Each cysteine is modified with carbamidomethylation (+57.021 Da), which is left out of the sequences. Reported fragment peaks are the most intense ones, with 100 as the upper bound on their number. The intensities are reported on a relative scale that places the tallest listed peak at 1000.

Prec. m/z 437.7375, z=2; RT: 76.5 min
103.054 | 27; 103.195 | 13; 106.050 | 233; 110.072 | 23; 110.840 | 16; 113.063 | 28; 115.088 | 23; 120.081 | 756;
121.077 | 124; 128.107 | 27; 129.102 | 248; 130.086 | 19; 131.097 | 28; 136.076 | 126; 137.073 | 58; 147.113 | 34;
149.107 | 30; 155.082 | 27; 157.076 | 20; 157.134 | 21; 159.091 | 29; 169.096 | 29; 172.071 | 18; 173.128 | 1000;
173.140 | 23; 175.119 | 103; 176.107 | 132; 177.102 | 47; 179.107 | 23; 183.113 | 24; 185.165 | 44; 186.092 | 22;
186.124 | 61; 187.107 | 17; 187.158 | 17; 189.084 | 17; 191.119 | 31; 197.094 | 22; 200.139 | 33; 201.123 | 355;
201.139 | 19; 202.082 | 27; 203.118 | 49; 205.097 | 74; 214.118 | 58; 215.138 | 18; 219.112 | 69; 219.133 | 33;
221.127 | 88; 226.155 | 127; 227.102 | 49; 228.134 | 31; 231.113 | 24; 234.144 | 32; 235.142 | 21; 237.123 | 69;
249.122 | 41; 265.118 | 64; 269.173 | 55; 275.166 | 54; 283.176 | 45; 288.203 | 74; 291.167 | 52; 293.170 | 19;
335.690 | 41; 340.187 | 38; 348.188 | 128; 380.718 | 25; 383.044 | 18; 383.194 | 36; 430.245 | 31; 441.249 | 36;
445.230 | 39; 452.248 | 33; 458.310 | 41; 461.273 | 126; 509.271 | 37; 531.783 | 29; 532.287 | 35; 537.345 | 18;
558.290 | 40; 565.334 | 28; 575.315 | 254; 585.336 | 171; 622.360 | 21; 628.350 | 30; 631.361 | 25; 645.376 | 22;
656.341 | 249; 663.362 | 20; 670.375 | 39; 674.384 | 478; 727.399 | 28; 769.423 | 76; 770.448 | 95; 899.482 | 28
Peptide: FGPKPEIS, probable, 90%
Formula: C41H63N9O12
Monoisotopic mass: 873.4596 Da
Share of listed intensity explained: 29%
Bonds covered: 5 of 7
Protein: Ribophorin II (LOC112285136, A0A7I4EE22)
Protein's organism: Physcomitrium patens
Termini: one end was not made by the enzyme
Residues the ladder does not order: P3-K4, P5-E6
Ions assigned: 106.050 (y1); 120.081 (Imm-F); 177.102 (a2); 201.123 (y2-H2O); 205.097 (b2); 219.133 (y2); 283.176 (internal GPK); 335.690 (y6++); 340.187 (internal PEI); 430.245 (b4); 445.230 (y4); 452.248 (internal PKPE); 565.334 (internal PKPEI); 628.350 (a6); 656.341 (b6); 670.375 (y6); 727.399 (y7); 769.423 (b7)

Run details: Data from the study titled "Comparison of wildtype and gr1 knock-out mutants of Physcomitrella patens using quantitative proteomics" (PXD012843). Sample species: Physcomitrium patens. Conditions of this sample: material: protonema; treatment: high light; time: 1 h; mixed genotypes: wild type background (plastid roGFP2 sensor line) and gr1 knockout. Digestion was done with trypsin. Tandem mass spectra were obtained on Q Exactive by means of HCD fragmentation.